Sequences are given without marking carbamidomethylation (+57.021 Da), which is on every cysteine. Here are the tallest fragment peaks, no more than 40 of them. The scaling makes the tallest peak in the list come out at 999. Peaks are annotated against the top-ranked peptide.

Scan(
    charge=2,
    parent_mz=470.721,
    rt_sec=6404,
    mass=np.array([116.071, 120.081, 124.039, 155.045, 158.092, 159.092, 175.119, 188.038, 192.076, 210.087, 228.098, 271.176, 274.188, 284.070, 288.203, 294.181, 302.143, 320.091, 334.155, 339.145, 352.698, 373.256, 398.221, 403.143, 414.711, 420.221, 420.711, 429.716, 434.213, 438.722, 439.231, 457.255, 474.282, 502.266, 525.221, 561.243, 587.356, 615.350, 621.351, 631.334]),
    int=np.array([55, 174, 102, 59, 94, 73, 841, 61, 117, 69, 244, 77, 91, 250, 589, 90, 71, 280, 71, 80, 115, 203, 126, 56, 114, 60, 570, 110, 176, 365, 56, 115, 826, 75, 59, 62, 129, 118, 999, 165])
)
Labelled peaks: 621.351 (y4), 175.119 (y1), 474.282 (y3), 288.203 (y2), 438.722 (prec-CH4SO 2+), 320.091 (b3), 120.081 (immonium F), 457.255 (y3-NH3), 158.092 (y1-NH3), 271.176 (y2-NH3), 159.092 (immonium W), 334.155 (internal FW), 155.045 (b2-H2O)
Top hit: [Formyl]-SGM[Oxidation]FWLR
Match probability: 85%
Modified residues: formylation on the N-terminus and oxidation on M3 | Matched intensity: 57% | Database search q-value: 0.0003 | From protein: Cytochrome b-c1 complex subunit 1, mitochondrial (Uqcrc1, Q9CZ13) | Location: 473-479 | Taxon: Mus musculus | Observed mass: 939.427 Da

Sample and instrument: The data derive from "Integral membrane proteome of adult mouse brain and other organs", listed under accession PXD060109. Sample from Mus musculus. Sample conditions: genotype: wild type; material: heart; extract: integral membrane fraction (carbonate-extracted); time: adult. The enzyme used for digestion was trypsin.